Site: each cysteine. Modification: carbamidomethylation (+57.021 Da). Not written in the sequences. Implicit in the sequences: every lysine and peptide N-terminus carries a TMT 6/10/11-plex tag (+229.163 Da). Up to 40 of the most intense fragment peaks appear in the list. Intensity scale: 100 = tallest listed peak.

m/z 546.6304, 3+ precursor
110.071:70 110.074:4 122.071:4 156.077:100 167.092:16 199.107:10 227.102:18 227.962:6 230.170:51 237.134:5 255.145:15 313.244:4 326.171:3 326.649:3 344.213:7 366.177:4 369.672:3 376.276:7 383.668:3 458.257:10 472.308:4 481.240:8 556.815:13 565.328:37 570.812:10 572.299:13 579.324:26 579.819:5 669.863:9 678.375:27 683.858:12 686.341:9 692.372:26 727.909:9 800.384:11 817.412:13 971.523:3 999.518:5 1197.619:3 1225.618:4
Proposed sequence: NNNNNKPEVH [confident]
Modified residues: only the fixed ones
Chemical formula: C63[13C]8H114N20[15N]2O22
Monoisotopic mass: 1636.8687 Da
Error: +0.4 ppm
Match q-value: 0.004
Order taken from the database: P7-E8
Interpreted peaks:
110.07 immonium H
156.08 y1
199.11 internal-PE-CO
227.10 internal-PE
230.17 cleaved tag
237.13 y2-H2O
255.15 y2
326.17 internal-PEV
344.21 b1
366.18 y3-H2O
458.26 b2
472.31 internal-NK
481.24 y4
570.81 b6-NH3²⁺
572.30 b3
579.32 b6²⁺
683.86 b8-NH3²⁺
686.34 b4
692.37 b8²⁺
800.38 b5

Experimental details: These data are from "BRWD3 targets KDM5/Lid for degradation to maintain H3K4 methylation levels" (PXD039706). The biological source of the sample is Drosophila melanogaster. Sample conditions: material: embryos; time: 18-24 h after egg laying; extract: anti-HA immunoprecipitation; mixed conditions: BRWD3-HA IP and Oregon-R control IP, 3 replicates each. Protease: trypsin. Measured on Orbitrap Fusion (HCD).